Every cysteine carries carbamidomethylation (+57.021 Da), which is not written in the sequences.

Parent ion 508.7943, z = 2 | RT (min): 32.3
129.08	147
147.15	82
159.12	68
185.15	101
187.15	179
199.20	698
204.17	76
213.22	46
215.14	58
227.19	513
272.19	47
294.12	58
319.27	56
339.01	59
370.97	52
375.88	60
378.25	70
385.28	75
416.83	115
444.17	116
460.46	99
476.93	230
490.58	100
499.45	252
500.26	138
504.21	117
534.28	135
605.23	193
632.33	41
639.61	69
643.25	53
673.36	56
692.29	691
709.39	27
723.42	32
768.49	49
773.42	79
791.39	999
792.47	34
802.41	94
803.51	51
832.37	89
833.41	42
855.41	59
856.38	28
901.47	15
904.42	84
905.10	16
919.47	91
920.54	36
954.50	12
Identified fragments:
| m/z | ion |
|---|---|
| 147.15 | y1 |
| 294.12 | y2 |
| 504.21 | y4 |
| 632.33 | y5 |
| 832.37 | y7 |
| 416.83 | y7(2+) |
| 919.47 | y8 |
| 460.46 | y8(2+) |
| 185.15 | b2 |
| 272.19 | b3 |
| 385.28 | b4 |
| 723.42 | b7 |
| 129.08 | y1-H2O |
| 901.47 | y8-H2O |
| 833.41 | y7 iso1 |
| 920.54 | y8 iso1 |
Putative peptide: PSSLKPIM(ox)K
Posterior probability: 99%
Modified residues: oxidation on M8 | Precursor error: +0.4 ppm | Backbone bonds with an ion: 7 of 8 | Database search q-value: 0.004 | Measured neutral mass: 1015.574 Da | Order not shown by the fragments: P6-I7

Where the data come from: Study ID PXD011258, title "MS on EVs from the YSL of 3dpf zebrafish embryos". Organism of origin: Danio rerio. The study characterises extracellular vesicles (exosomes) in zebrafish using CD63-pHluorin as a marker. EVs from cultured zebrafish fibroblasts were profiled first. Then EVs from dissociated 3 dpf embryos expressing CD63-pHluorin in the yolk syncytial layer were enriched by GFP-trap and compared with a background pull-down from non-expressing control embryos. Conditions of this sample: material: extracellular vesicles. Protein digestion was performed with trypsin. For these measurements the instrument was LTQ Orbitrap and fragmentation was done by HCD. MS2 resolution: low (0.5 m/z tolerance).